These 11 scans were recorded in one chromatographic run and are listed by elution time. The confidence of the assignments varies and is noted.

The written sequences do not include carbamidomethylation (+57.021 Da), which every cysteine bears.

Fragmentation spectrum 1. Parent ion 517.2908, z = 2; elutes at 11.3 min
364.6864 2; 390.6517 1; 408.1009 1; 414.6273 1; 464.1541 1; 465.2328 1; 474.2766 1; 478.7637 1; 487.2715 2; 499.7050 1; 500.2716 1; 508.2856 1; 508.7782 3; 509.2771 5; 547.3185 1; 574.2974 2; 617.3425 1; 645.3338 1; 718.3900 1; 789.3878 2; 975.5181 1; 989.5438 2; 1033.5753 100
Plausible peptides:
1. RTTQSATIR (90%)
Calculated monoisotopic mass: 1032.5676 Da | Intensity explained: 83% | Source protein: Transcriptional regulator xylR (xylR, A0A0H3CCI6) | Stretches of unproven order: R1-Q4, T7-R9
Ions assigned:
364.6864 2 = b(7)-H2O++; 390.6517 1 = n/a; 408.1009 1 = n/a; 414.6273 1 = n/a; 464.1541 1 = n/a; 465.2328 1 = n/a; 474.2766 1 = n/a; 478.7637 1 = n/a; 487.2715 2 = b(4)+; 499.7050 1 = n/a; 500.2716 1 = n/a; 508.2856 1 = precursor-H2O++; 508.7782 3 = precursor-NH3++; 509.2771 5 = n/a; 547.3185 1 = y(5)+; 574.2974 2 = b(5)+; 617.3425 1 = n/a; 645.3338 1 = b(6)+; 718.3900 1 = n/a; 789.3878 2 = n/a; 975.5181 1 = n/a; 989.5438 2 = n/a; 1033.5753 100 = precursor+

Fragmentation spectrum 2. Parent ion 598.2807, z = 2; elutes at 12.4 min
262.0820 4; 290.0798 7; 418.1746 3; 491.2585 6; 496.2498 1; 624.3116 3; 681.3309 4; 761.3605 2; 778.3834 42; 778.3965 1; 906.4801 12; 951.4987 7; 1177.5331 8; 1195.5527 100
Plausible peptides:
1. CEKPGGATYGR (99%)
Calculated monoisotopic mass: 1194.5452 Da | Intensity explained: 89% | Source protein: Uncharacterized protein (CCNA_01533, A0A0H3C7L3) | Stretches of unproven order: C1-E2, G6-A7, T8-R11
Ions assigned:
262.0820 4 = a(2)+; 290.0798 7 = b(2)+; 418.1746 3 = b(3)+; 491.2585 6 = n/a; 496.2498 1 = y(4)+; 624.3116 3 = y(6)+; 681.3309 4 = y(7)+; 761.3605 2 = y(8)-NH3+; 778.3834 42 = y(8)+; 778.3965 1 = n/a; 906.4801 12 = y(9)+; 951.4987 7 = n/a; 1177.5331 8 = n/a; 1195.5527 100 = precursor+

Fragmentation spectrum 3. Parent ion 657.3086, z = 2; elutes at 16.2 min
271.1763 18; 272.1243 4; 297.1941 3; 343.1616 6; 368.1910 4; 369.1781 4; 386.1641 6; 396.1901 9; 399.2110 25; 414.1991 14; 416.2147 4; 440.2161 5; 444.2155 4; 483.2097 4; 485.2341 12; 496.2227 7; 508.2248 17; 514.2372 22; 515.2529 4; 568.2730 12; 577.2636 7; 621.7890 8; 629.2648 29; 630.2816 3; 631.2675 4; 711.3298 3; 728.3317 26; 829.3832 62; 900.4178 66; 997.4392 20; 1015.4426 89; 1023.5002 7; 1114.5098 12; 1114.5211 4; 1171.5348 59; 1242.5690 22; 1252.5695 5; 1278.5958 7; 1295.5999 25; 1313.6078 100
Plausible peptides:
1. AAGVDATVDDHSR (99%)
Calculated monoisotopic mass: 1312.6008 Da | Intensity explained: 85% | Source protein: Cell division protein FtsX (ftsX, A0A0H3C8Q6) | Stretches of unproven order: H11-R13
Ions assigned:
271.1763 18 = n/a; 272.1243 4 = GVD internal; 297.1941 3 = n/a; 343.1616 6 = AGVD internal; 368.1910 4 = n/a; 369.1781 4 = n/a; 386.1641 6 = n/a; 396.1901 9 = b(5)-H2O+; 399.2110 25 = y(3)+; 414.1991 14 = b(5)+; 416.2147 4 = n/a; 440.2161 5 = n/a; 444.2155 4 = n/a; 483.2097 4 = n/a; 485.2341 12 = b(6)+; 496.2227 7 = y(4)-H2O+; 508.2248 17 = y(9)++; 514.2372 22 = y(4)+; 515.2529 4 = n/a; 568.2730 12 = b(7)-H2O+; 577.2636 7 = y(11)-H2O++; 621.7890 8 = y(12)++; 629.2648 29 = y(5)+; 630.2816 3 = n/a; 631.2675 4 = n/a; 711.3298 3 = n/a; 728.3317 26 = y(6)+; 829.3832 62 = y(7)+; 900.4178 66 = y(8)+; 997.4392 20 = y(9)-H2O+; 1015.4426 89 = y(9)+; 1023.5002 7 = n/a; 1114.5098 12 = y(10)+; 1114.5211 4 = n/a; 1171.5348 59 = y(11)+; 1242.5690 22 = y(12)+; 1252.5695 5 = n/a; 1278.5958 7 = n/a; 1295.5999 25 = n/a; 1313.6078 100 = precursor+

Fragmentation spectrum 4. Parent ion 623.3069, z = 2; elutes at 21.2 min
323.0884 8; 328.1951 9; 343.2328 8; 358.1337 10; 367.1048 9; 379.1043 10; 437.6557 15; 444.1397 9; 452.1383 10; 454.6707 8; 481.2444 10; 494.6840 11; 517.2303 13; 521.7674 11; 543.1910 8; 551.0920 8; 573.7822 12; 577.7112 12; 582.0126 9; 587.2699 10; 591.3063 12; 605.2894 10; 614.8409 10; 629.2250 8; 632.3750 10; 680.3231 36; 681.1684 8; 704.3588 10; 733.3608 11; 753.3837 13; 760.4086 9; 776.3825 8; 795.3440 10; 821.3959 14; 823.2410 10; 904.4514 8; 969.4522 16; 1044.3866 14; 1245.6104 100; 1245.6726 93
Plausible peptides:
1. VITHDWM(ox)ATR (90%)
Calculated monoisotopic mass: 1244.5972 Da | Intensity explained: 32% | Source protein: Dihydroorotase (CCNA_00392, A0A0H3C5S1) | Stretches of unproven order: T3-H4, W6-R10
Ions assigned:
323.0884 8 = n/a; 328.1951 9 = n/a; 343.2328 8 = n/a; 358.1337 10 = n/a; 367.1048 9 = n/a; 379.1043 10 = n/a; 437.6557 15 = n/a; 444.1397 9 = n/a; 452.1383 10 = n/a; 454.6707 8 = n/a; 481.2444 10 = n/a; 494.6840 11 = n/a; 517.2303 13 = y(8)++; 521.7674 11 = n/a; 543.1910 8 = n/a; 551.0920 8 = n/a; 573.7822 12 = y(9)++; 577.7112 12 = n/a; 582.0126 9 = n/a; 587.2699 10 = n/a; 591.3063 12 = precursor-CH4SO++; 605.2894 10 = n/a; 614.8409 10 = n/a; 629.2250 8 = n/a; 632.3750 10 = n/a; 680.3231 36 = y(5)+; 681.1684 8 = n/a; 704.3588 10 = n/a; 733.3608 11 = n/a; 753.3837 13 = n/a; 760.4086 9 = n/a; 776.3825 8 = n/a; 795.3440 10 = y(6)+; 821.3959 14 = n/a; 823.2410 10 = n/a; 904.4514 8 = n/a; 969.4522 16 = y(8)-CH4SO+; 1044.3866 14 = n/a; 1245.6104 100 = precursor+; 1245.6726 93 = n/a

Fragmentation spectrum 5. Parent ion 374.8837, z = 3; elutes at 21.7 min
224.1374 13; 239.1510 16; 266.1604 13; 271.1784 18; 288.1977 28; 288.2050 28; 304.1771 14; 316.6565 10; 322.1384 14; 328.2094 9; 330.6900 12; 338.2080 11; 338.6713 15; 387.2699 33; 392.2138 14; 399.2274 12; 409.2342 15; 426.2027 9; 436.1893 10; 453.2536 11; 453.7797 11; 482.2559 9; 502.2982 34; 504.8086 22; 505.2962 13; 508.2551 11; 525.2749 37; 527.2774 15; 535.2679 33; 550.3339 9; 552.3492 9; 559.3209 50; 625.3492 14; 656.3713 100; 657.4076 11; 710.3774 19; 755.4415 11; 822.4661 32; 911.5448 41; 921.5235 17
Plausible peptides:
1. NPVRPGDVIR (98%)
Calculated monoisotopic mass: 1121.6305 Da | Intensity explained: 41% | Source protein: 3-hydroxyacyl-[acyl-carrier-protein] dehydratase FabZ (fabZ, B8GWR2) | Stretches of unproven order: V3-R4, I9-R10
Ions assigned:
224.1374 13 = n/a; 239.1510 16 = n/a; 266.1604 13 = n/a; 271.1784 18 = y(2)-NH3+; 288.1977 28 = n/a; 288.2050 28 = y(2)+; 304.1771 14 = n/a; 316.6565 10 = n/a; 322.1384 14 = n/a; 328.2094 9 = n/a; 330.6900 12 = n/a; 338.2080 11 = n/a; 338.6713 15 = n/a; 387.2699 33 = y(3)+; 392.2138 14 = n/a; 399.2274 12 = n/a; 409.2342 15 = n/a; 426.2027 9 = n/a; 436.1893 10 = n/a; 453.2536 11 = n/a; 453.7797 11 = n/a; 482.2559 9 = n/a; 502.2982 34 = y(4)+; 504.8086 22 = y(9)++; 505.2962 13 = n/a; 508.2551 11 = n/a; 525.2749 37 = n/a; 527.2774 15 = n/a; 535.2679 33 = n/a; 550.3339 9 = n/a; 552.3492 9 = n/a; 559.3209 50 = y(5)+; 625.3492 14 = n/a; 656.3713 100 = y(6)+; 657.4076 11 = n/a; 710.3774 19 = n/a; 755.4415 11 = n/a; 822.4661 32 = n/a; 911.5448 41 = y(8)+; 921.5235 17 = n/a

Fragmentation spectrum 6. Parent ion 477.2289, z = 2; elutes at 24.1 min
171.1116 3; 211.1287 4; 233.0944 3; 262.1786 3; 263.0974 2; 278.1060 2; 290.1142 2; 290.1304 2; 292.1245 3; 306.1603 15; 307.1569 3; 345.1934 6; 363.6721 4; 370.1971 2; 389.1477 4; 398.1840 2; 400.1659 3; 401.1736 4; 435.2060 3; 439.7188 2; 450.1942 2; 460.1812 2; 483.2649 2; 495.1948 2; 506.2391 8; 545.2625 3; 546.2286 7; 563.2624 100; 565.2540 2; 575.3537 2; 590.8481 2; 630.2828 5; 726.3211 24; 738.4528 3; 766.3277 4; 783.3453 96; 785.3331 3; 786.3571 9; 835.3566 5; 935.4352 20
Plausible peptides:
1. GLGYGAEMR (99%)
Calculated monoisotopic mass: 952.4437 Da | Intensity explained: 73% | Source protein: Uncharacterized protein CC_0911 (CC_0911, P33976) | Stretches of unproven order: G1-L2, M8-R9
Ions assigned:
171.1116 3 = b(2)+; 211.1287 4 = n/a; 233.0944 3 = n/a; 262.1786 3 = n/a; 263.0974 2 = n/a; 278.1060 2 = n/a; 290.1142 2 = n/a; 290.1304 2 = n/a; 292.1245 3 = n/a; 306.1603 15 = y(2)+; 307.1569 3 = n/a; 345.1934 6 = n/a; 363.6721 4 = y(6)++; 370.1971 2 = n/a; 389.1477 4 = GAEM internal; 398.1840 2 = n/a; 400.1659 3 = n/a; 401.1736 4 = n/a; 435.2060 3 = y(3)+; 439.7188 2 = y(8)-H2O++; 450.1942 2 = n/a; 460.1812 2 = n/a; 483.2649 2 = n/a; 495.1948 2 = n/a; 506.2391 8 = y(4)+; 545.2625 3 = n/a; 546.2286 7 = y(5)-NH3+; 563.2624 100 = y(5)+; 565.2540 2 = n/a; 575.3537 2 = n/a; 590.8481 2 = n/a; 630.2828 5 = b(7)-H2O+; 726.3211 24 = y(6)+; 738.4528 3 = n/a; 766.3277 4 = y(7)-NH3+; 783.3453 96 = y(7)+; 785.3331 3 = n/a; 786.3571 9 = n/a; 835.3566 5 = n/a; 935.4352 20 = n/a

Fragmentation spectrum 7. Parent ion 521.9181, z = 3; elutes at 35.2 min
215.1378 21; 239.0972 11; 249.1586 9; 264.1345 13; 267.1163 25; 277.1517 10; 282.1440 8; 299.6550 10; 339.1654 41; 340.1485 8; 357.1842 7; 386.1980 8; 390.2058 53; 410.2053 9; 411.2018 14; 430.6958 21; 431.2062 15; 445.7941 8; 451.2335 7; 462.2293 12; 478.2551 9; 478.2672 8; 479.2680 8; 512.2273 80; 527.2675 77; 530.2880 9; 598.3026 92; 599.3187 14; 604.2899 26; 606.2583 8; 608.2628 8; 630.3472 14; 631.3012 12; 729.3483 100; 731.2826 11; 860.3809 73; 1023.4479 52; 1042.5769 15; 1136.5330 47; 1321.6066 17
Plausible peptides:
1. EINAIYMMAHSGAR (99%)
Calculated monoisotopic mass: 1562.7334 Da | Intensity explained: 77% | Source protein: DNA-directed RNA polymerase subunit beta' (rpoC, Q9AAU1) | Stretches of unproven order: E1-I2, S11-R14
Ions assigned:
215.1378 21 = a(2)+; 239.0972 11 = n/a; 249.1586 9 = IY-CO internal; 264.1345 13 = y(5)++; 267.1163 25 = n/a; 277.1517 10 = IY internal; 282.1440 8 = n/a; 299.6550 10 = y(6)++; 339.1654 41 = b(3)-H2O+; 340.1485 8 = b(3)-NH3+; 357.1842 7 = n/a; 386.1980 8 = n/a; 390.2058 53 = y(4)+; 410.2053 9 = b(4)-H2O+; 411.2018 14 = n/a; 430.6958 21 = y(8)++; 431.2062 15 = n/a; 445.7941 8 = n/a; 451.2335 7 = n/a; 462.2293 12 = n/a; 478.2551 9 = n/a; 478.2672 8 = n/a; 479.2680 8 = n/a; 512.2273 80 = y(9)++; 527.2675 77 = y(5)+; 530.2880 9 = n/a; 598.3026 92 = y(6)+; 599.3187 14 = n/a; 604.2899 26 = y(11)++; 606.2583 8 = n/a; 608.2628 8 = n/a; 630.3472 14 = n/a; 631.3012 12 = n/a; 729.3483 100 = y(7)+; 731.2826 11 = n/a; 860.3809 73 = y(8)+; 1023.4479 52 = y(9)+; 1042.5769 15 = n/a; 1136.5330 47 = y(10)+; 1321.6066 17 = y(12)+

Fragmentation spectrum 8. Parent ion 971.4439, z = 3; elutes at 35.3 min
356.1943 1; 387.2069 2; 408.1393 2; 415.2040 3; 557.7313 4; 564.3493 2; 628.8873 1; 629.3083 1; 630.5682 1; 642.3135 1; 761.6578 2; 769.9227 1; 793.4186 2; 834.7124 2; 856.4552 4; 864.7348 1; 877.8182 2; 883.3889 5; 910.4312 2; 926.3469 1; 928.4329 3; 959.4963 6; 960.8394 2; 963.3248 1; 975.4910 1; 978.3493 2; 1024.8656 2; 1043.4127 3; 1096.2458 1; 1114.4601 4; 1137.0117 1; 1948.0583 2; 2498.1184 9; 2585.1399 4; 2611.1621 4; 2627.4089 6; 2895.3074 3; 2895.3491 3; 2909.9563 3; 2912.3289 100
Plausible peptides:
1. MPVSPQDQASPLYVEGVACPACHDQR (60%)
Ions assigned:
356.1943 1 = n/a; 387.2069 2 = a(4)+; 408.1393 2 = n/a; 415.2040 3 = b(4)+; 557.7313 4 = y(9)++; 564.3493 2 = n/a; 628.8873 1 = n/a; 629.3083 1 = n/a; 630.5682 1 = n/a; 642.3135 1 = n/a; 761.6578 2 = n/a; 769.9227 1 = n/a; 793.4186 2 = n/a; 834.7124 2 = n/a; 856.4552 4 = n/a; 864.7348 1 = n/a; 877.8182 2 = n/a; 883.3889 5 = b(8)+; 910.4312 2 = n/a; 926.3469 1 = n/a; 928.4329 3 = n/a; 959.4963 6 = n/a; 960.8394 2 = n/a; 963.3248 1 = n/a; 975.4910 1 = n/a; 978.3493 2 = n/a; 1024.8656 2 = n/a; 1043.4127 3 = y(8)+; 1096.2458 1 = n/a; 1114.4601 4 = y(9)+; 1137.0117 1 = y(20)++; 1948.0583 2 = n/a; 2498.1184 9 = y(22)+; 2585.1399 4 = y(23)+; 2611.1621 4 = n/a; 2627.4089 6 = n/a; 2895.3074 3 = n/a; 2895.3491 3 = n/a; 2909.9563 3 = n/a; 2912.3289 100 = precursor+

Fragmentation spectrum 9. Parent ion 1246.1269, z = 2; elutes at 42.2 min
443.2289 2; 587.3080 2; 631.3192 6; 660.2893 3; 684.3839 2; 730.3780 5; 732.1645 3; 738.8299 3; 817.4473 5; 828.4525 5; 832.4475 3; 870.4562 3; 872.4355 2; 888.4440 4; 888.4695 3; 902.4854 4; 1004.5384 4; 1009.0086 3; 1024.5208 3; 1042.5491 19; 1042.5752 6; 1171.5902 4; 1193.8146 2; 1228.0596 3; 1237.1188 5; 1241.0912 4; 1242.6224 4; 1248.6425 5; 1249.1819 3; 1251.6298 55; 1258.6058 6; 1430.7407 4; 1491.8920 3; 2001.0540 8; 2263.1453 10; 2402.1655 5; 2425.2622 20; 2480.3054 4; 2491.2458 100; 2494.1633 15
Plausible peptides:
1. MVTGELVSAIAM(ox)TEPGAGSDLQGIK (90%)
Calculated monoisotopic mass: 2490.2346 Da | Intensity explained: 44% | Source protein: Acyl-[acyl-carrier-protein] dehydrogenase MbtN (CCNA_00077, A0A0H3C2N9) | Stretches of unproven order: M1-L6, S8-A9, I10-T13, P15-G16, G18-K25
Ions assigned:
443.2289 2 = n/a; 587.3080 2 = n/a; 631.3192 6 = b(6)+; 660.2893 3 = n/a; 684.3839 2 = n/a; 730.3780 5 = b(7)+; 732.1645 3 = n/a; 738.8299 3 = n/a; 817.4473 5 = y(8)+; 828.4525 5 = n/a; 832.4475 3 = n/a; 870.4562 3 = n/a; 872.4355 2 = y(18)-H2O++; 888.4440 4 = b(9)+; 888.4695 3 = y(9)+; 902.4854 4 = n/a; 1004.5384 4 = n/a; 1009.0086 3 = n/a; 1024.5208 3 = n/a; 1042.5491 19 = y(11)+; 1042.5752 6 = n/a; 1171.5902 4 = y(12)+; 1193.8146 2 = n/a; 1228.0596 3 = n/a; 1237.1188 5 = precursor-H2O++; 1241.0912 4 = n/a; 1242.6224 4 = n/a; 1248.6425 5 = n/a; 1249.1819 3 = n/a; 1251.6298 55 = n/a; 1258.6058 6 = n/a; 1430.7407 4 = n/a; 1491.8920 3 = n/a; 2001.0540 8 = n/a; 2263.1453 10 = n/a; 2402.1655 5 = n/a; 2425.2622 20 = n/a; 2480.3054 4 = n/a; 2491.2458 100 = precursor+; 2494.1633 15 = n/a

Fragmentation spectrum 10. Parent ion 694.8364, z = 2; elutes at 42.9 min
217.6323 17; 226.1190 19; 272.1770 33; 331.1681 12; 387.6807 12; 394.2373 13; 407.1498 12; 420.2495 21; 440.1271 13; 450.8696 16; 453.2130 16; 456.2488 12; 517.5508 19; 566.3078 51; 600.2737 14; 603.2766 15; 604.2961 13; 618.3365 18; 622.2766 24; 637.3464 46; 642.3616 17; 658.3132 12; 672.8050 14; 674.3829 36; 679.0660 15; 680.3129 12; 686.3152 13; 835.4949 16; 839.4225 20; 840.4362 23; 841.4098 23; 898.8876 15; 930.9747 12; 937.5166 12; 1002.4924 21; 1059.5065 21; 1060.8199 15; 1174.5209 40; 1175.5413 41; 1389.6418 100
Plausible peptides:
1. TIDGYAMAFFPR (99%)
Calculated monoisotopic mass: 1387.6595 Da | Intensity explained: 26% | Source protein: Glyoxalase family protein (CCNA_01911, A0A0H3CAM2) | Stretches of unproven order: T1-I2, A6-M7, F9-R12
Ions assigned:
217.6323 17 = n/a; 226.1190 19 = n/a; 272.1770 33 = n/a; 331.1681 12 = n/a; 387.6807 12 = n/a; 394.2373 13 = n/a; 407.1498 12 = n/a; 420.2495 21 = n/a; 440.1271 13 = n/a; 450.8696 16 = n/a; 453.2130 16 = n/a; 456.2488 12 = n/a; 517.5508 19 = n/a; 566.3078 51 = y(4)+; 600.2737 14 = n/a; 603.2766 15 = b(6)-H2O+; 604.2961 13 = n/a; 618.3365 18 = n/a; 622.2766 24 = n/a; 637.3464 46 = y(5)+; 642.3616 17 = n/a; 658.3132 12 = n/a; 672.8050 14 = n/a; 674.3829 36 = n/a; 679.0660 15 = n/a; 680.3129 12 = n/a; 686.3152 13 = precursor-NH3++; 835.4949 16 = n/a; 839.4225 20 = y(7)+; 840.4362 23 = n/a; 841.4098 23 = n/a; 898.8876 15 = n/a; 930.9747 12 = n/a; 937.5166 12 = n/a; 1002.4924 21 = y(8)+; 1059.5065 21 = y(9)+; 1060.8199 15 = n/a; 1174.5209 40 = y(10)+; 1175.5413 41 = n/a; 1389.6418 100 = n/a

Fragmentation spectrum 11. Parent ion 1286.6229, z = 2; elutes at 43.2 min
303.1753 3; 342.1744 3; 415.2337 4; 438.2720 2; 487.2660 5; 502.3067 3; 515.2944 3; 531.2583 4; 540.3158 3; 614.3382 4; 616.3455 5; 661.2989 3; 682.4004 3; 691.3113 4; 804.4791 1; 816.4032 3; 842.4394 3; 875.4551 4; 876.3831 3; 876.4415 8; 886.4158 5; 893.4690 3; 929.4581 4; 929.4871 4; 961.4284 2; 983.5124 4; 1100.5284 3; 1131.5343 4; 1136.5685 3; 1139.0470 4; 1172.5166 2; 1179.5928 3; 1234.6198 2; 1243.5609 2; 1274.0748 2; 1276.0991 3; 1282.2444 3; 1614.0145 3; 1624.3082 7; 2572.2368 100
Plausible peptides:
1. MVAALGASDLPDAEADAVALDCLQR (90%)
Calculated monoisotopic mass: 2571.2309 Da | Intensity explained: 11% | Source protein: FepC-type transporter protein (CCNA_01251, A0A0H3C7H8) | Stretches of unproven order: M1-A4, L5-A7, S8-D9, P11-V18, A19-L20, D21-L23, Q24-R25
Ions assigned:
303.1753 3 = y(2)+; 342.1744 3 = n/a; 415.2337 4 = n/a; 438.2720 2 = n/a; 487.2660 5 = n/a; 502.3067 3 = n/a; 515.2944 3 = n/a; 531.2583 4 = n/a; 540.3158 3 = n/a; 614.3382 4 = b(7)+; 616.3455 5 = n/a; 661.2989 3 = n/a; 682.4004 3 = n/a; 691.3113 4 = y(5)+; 804.4791 1 = n/a; 816.4032 3 = b(9)+; 842.4394 3 = n/a; 875.4551 4 = y(7)+; 876.3831 3 = n/a; 876.4415 8 = n/a; 886.4158 5 = n/a; 893.4690 3 = n/a; 929.4581 4 = n/a; 929.4871 4 = b(10)+; 961.4284 2 = n/a; 983.5124 4 = n/a; 1100.5284 3 = y(21)++; 1131.5343 4 = n/a; 1136.5685 3 = n/a; 1139.0470 4 = n/a; 1172.5166 2 = n/a; 1179.5928 3 = n/a; 1234.6198 2 = n/a; 1243.5609 2 = n/a; 1274.0748 2 = n/a; 1276.0991 3 = n/a; 1282.2444 3 = n/a; 1614.0145 3 = n/a; 1624.3082 7 = n/a; 2572.2368 100 = n/a

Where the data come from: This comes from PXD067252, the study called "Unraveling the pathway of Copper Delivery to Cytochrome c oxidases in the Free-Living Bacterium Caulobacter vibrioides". Biological source: Caulobacter vibrioides NA1000. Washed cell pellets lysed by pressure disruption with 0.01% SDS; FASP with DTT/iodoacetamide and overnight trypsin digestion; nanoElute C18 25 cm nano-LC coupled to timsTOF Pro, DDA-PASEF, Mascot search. The sample: strain: NA1000; material: whole cells. Digestion of the proteins employed trypsin. Instrument for these spectra: timsTOF Pro.